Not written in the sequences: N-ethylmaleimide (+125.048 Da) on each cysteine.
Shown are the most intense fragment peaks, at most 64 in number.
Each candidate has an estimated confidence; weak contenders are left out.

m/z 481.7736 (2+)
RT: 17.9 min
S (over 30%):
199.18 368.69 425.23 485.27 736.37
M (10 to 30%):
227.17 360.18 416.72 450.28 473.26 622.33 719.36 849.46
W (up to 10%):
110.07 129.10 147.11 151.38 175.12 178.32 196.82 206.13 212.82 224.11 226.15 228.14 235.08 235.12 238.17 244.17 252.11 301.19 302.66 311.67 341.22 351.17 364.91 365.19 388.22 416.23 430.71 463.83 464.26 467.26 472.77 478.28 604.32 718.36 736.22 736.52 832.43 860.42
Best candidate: LLNHPSGPK
Posterior probability: 99%
Chemical formula: C43H71N13O12
Precursor error: -1.9 ppm
Matched intensity: 90%
Bonds covered: 8 of 8
Measured neutral mass: 961.533 Da
Stretches of unproven order: none
Peaks accounted for:
110.07 → imm H
129.10 → y1-H2O
147.11 → y1
199.18 → a2
224.11 → int. NH-CO
226.15 → y2-H2O
227.17 → b2
235.12 → int. HP
244.17 → y2
252.11 → int. NH
301.19 → y3
302.66 → y6-H2O++
311.67 → y6++
341.22 → b3
360.18 → y7-NH3++
365.19 → int. LNH
368.69 → y7++
388.22 → y4
416.23 → y8-H2O++
416.72 → y8-NH3++
425.23 → y8++
450.28 → a4
467.26 → y5-H2O
472.77 → p-H2O++
473.26 → p-NH3++
478.28 → b4
485.27 → y5
604.32 → y6-H2O
622.33 → y6
718.36 → y7-H2O
736.37 → y7
832.43 → y8-NH3
849.46 → y8

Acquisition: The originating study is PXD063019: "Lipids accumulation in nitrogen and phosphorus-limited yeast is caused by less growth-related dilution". The study covers Yarrowia lipolytica and Rhodotorula toruloides. Sample conditions: strain: IFO0880; material: cells; method: label-free data-dependent acquisition, Orbitrap Fusion Lumos. Proteolytic enzyme: trypsin. Fragmentation was done with HCD.